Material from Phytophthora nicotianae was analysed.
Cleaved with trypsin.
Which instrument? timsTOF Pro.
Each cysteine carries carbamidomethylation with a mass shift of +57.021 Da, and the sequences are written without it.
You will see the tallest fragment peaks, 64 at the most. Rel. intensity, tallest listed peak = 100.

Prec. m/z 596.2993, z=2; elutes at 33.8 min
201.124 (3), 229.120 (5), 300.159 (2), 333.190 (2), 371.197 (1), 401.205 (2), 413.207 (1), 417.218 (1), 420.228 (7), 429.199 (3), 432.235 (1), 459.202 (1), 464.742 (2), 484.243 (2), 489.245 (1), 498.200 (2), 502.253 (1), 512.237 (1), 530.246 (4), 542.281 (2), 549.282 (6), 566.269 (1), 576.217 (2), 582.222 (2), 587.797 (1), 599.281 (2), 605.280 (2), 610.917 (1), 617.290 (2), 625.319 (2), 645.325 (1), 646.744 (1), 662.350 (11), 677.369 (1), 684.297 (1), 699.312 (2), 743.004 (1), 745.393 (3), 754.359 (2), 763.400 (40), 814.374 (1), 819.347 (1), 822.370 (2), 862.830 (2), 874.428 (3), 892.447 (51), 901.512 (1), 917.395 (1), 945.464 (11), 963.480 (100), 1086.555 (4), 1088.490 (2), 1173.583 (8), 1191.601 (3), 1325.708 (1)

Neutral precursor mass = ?
M = (m/z − 1.00728) × 2 = 1190.584 Da.

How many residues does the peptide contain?
10 residues long.

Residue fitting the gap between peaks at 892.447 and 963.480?
Gap: 71.033 | Match: alanine (A) | Residue mass: 71.037

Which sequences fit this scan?
DLAETLESWK, 99%

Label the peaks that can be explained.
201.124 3 a2
229.120 5 b2
300.159 2 b3
333.190 2 y2
371.197 1 ?
401.205 2 a4
413.207 1 ?
417.218 1 ?
420.228 7 y3
429.199 3 b4
432.235 1 ?
459.202 1 ?
464.742 2 ?
484.243 2 ?
489.245 1 ?
498.200 2 ?
502.253 1 a5
512.237 1 b5-H2O
530.246 4 b5
542.281 2 ?
549.282 6 ?
566.269 1 ?
576.217 2 ?
582.222 2 ?
587.797 1 ?
599.281 2 ?
605.280 2 ?
610.917 1 ?
617.290 2 ?
625.319 2 b6-H2O
645.325 1 y5-NH3
646.744 1 ?
662.350 11 y5
677.369 1 ?
684.297 1 ?
699.312 2 ?
743.004 1 ?
745.393 3 y6-H2O
754.359 2 b7-H2O
763.400 40 y6
814.374 1 ?
819.347 1 ?
822.370 2 ?
862.830 2 ?
874.428 3 y7-H2O
892.447 51 y7
901.512 1 ?
917.395 1 ?
945.464 11 y8-H2O
963.480 100 y8
1086.555 4 ?
1088.490 2 ?
1173.583 8 ?
1191.601 3 ?
1325.708 1 ?

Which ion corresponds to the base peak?
What appears at m/z 963.480 is y8, namely the last 8 residues (AETLESWK), charge 1+.

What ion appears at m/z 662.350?
At m/z 662.350 the ion is y5, which denotes the last 5 residues (LESWK), charge 1+.